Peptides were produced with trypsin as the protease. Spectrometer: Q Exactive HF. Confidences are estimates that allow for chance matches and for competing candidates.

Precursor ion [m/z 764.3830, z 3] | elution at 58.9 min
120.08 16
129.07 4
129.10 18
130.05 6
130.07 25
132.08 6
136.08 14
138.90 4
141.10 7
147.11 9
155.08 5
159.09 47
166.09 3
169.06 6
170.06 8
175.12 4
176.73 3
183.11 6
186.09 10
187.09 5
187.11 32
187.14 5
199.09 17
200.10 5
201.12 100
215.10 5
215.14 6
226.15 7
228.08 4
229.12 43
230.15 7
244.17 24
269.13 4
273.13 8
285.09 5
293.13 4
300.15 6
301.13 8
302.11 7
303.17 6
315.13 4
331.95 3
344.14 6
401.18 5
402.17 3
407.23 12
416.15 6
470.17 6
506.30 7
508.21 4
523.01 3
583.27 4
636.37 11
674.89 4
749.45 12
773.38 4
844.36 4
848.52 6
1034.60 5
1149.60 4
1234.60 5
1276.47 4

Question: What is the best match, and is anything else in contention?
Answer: DLANWDVEAQDWVITKYPK
How sure: 99%
Runners-up: none

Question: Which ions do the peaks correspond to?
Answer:
- a2, 201.12
- imm(W), 159.09
- b2, 229.12
- internal DV-CO, 187.11
- y2, 244.17
- y1-H2O, 129.10
- imm(Y), 136.08
- y6, 749.45
- y3, 407.23
- y5, 636.37
- internal AN, 186.09
- y1, 147.11
- internal NW-CO, 273.13
- internal NW, 301.13
- internal TK, 230.15
- internal WD, 302.11
- internal ITKY, 506.30
- y2-H2O, 226.15
- y7, 848.52
- internal IT, 215.14
- b3, 300.15
- internal DVE, 344.14
- y8, 1034.60
- internal DV, 215.10
- internal AQ, 200.10
- internal WDV, 401.18
- internal IT-CO, 187.14